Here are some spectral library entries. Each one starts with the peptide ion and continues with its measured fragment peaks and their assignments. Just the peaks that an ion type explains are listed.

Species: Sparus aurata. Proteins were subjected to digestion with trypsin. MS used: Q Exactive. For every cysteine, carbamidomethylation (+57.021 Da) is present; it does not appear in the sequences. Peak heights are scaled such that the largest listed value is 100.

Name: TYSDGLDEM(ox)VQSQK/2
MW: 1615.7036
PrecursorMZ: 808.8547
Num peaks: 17
129.102 49 y1-H2O
130.086 15 y1-NH3
136.075 33 immonium Y
147.112 28 y1
237.122 100 a2
260.086 10 internal SDG
265.117 24 b2
362.201 22 y3
467.174 8 b4
490.260 12 y4
589.328 11 y5
736.364 7 y6
916.430 12 y8-CH4SO
980.425 18 y8
1150.532 9 y10
1288.595 10 y12-CH4SO
1352.596 13 y12
Est. probability: 99%

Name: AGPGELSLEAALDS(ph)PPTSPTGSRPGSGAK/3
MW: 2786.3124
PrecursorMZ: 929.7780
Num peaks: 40
212.102 9 internal GPG
283.138 10 b4
284.123 44 internal PGE
341.144 14 internal GPGE
394.169 15 b5-H2O
397.206 20 internal PGEL
412.181 16 b5
497.269 9 a6
507.254 11 b6-H2O
507.768 16 y11++
516.275 20 y6
525.264 14 b6
551.282 10 y12++
650.334 10 y14++
689.852 7 y15-H2O++
698.859 100 y15++
733.369 14 y16-H3PO4++
782.356 10 y16++
790.883 16 y17-H3PO4++
847.423 8 y18-H3PO4++
854.428 22 b9
882.942 17 y19-H3PO4++
896.409 7 y18++
918.461 20 y20-H3PO4++
967.450 10 y20++
982.980 20 y21-H3PO4++
1014.529 47 y11
1031.965 8 y21++
1039.528 16 y22-H3PO4++
1083.039 30 y23-H3PO4++
1088.512 9 y22++
1101.557 17 y12
1132.025 16 y23++
1139.581 14 y24-H3PO4++
1188.574 9 y24++
1189.073 17 y24++ isotope
1202.607 9 y13
1299.658 21 y14
1396.712 39 y15
1580.762 11 y17-H3PO4
Est. probability: 99%

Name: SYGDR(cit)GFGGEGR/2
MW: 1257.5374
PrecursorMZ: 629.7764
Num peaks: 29
120.080 4 immonium F
136.075 17 immonium Y
158.092 5 y1-NH3
173.055 2 internal GD
175.118 6 y1
177.101 2 internal GF-CO
205.096 2 internal GF
215.113 2 y2-NH3
223.107 100 a2
232.139 14 y2
251.101 20 b2
290.112 2 b3-H2O
308.122 6 b3
330.139 2 internal GDR(cit)
336.117 3 internal YGD
361.181 2 y3
410.189 2 y8-NH3++
418.202 7 y4
423.148 6 b4
475.224 33 y5
622.291 16 y6
662.287 2 y7-NH3
679.312 70 y7
819.370 10 y8-NH3
836.396 5 y8
934.395 5 y9-NH3
951.423 2 y9
991.417 29 y10-NH3
1008.443 9 y10
Est. probability: 90%

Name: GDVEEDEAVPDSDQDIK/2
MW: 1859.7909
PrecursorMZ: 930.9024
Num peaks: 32
129.101 6 y1-H2O
130.085 3 y1-NH3
147.112 5 y1
201.122 3 internal VE-CO
229.117 4 internal VE
241.080 3 internal EE-H2O
245.076 6 internal ED
259.091 4 internal EE
260.195 4 y2
272.122 9 b3
316.113 7 internal DEA
356.107 5 internal EED-H2O
374.118 5 internal EED
375.222 4 y3
401.164 5 b4
415.145 3 internal PDSD
472.202 3 internal DQDI
503.280 8 y4
645.234 4 b6
658.228 19 internal PDSDQD
705.337 9 y6
774.272 3 b7
820.358 3 y7
827.301 4 b8-H2O
845.310 8 b8
899.408 5 y8-H2O
917.416 100 y8
944.379 4 b9
1016.483 20 y9
1087.520 10 y10
1216.569 3 y11
1331.592 9 y12
Est. probability: 99%

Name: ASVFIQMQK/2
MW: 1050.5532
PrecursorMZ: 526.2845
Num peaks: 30
84.045 15 immonium Q-NH3
84.081 15 immonium K-NH3
86.097 100 immonium L/I
101.071 11 immonium Q
104.053 12 immonium M
120.080 26 immonium F
129.102 23 y1-H2O
130.086 9 y1-NH3
131.081 12 a2
141.065 5 b2-H2O
147.112 19 y1
159.076 14 b2
159.112 10 internal SV-CO
187.107 7 internal SV
219.148 8 internal VF-CO
240.133 28 b3-H2O
242.148 6 internal IQ
247.143 5 internal VF
257.159 4 y2-H2O
258.143 17 b3
260.105 5 internal QM
275.170 8 y2
389.216 10 internal FIQ
406.210 15 y3
516.255 4 y4-H2O
517.241 7 y4-NH3
534.268 11 y4
647.351 18 y5
794.418 25 y6
893.486 4 y7
Est. probability: 99%